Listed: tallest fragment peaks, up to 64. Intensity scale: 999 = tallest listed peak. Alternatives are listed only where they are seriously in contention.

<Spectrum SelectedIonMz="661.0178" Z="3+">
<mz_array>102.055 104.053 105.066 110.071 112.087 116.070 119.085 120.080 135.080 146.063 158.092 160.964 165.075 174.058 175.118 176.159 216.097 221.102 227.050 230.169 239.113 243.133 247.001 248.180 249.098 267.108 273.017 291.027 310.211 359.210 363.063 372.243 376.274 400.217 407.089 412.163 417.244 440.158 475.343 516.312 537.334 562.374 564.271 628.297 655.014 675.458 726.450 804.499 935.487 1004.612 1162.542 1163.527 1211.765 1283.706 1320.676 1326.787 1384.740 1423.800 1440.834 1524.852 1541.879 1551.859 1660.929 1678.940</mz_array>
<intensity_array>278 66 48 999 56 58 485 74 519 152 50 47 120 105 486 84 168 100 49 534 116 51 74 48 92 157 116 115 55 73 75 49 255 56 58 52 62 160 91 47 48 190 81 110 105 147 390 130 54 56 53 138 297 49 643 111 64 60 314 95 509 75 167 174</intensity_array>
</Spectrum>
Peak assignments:
102.06,Imm-E
104.05,Imm-M
110.07,Imm-H
112.09,Imm-R-NH3
146.06,a1
158.09,y1-NH3
174.06,b1
175.12,y1
216.10,int TN
221.10,int HT-H2O
230.17,tag ion
239.11,int HT
243.13,int LE
249.10,int EH-H2O
267.11,int EH
310.21,int PLV
400.22,y3-NH3
412.16,a3
417.24,y3
440.16,b3
516.31,y4
564.27,b7++
628.30,b8++
655.01,p-H2O+++
726.45,y6
1211.77,y8
1326.79,y9
1423.80,y10-NH3
1440.83,y10
1524.85,y11-NH3
1541.88,y11
1660.93,y12-H2O
1678.94,y12
Candidate: [Acetyl]-MEHTNDK[TMT6plex]QPLVLER (99%)
Formula: C82[13C]4H142N23[15N]O27S; Calculated mass: 1980.0302 Da; Error: +0.7 ppm; Intensity explained: 61%; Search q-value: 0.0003; Protein: Uncharacterized protein (NEMVEDRAFT_v1g167553, A7S7Y6); Residues: 1-14; Measured neutral mass: 1980.032 Da

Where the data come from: Species sampled: Nematostella vectensis. Sample conditions: material: decellularized mesoglea (extracellular matrix). Digestion enzyme: trypsin. Instrument of acquisition: Q Exactive.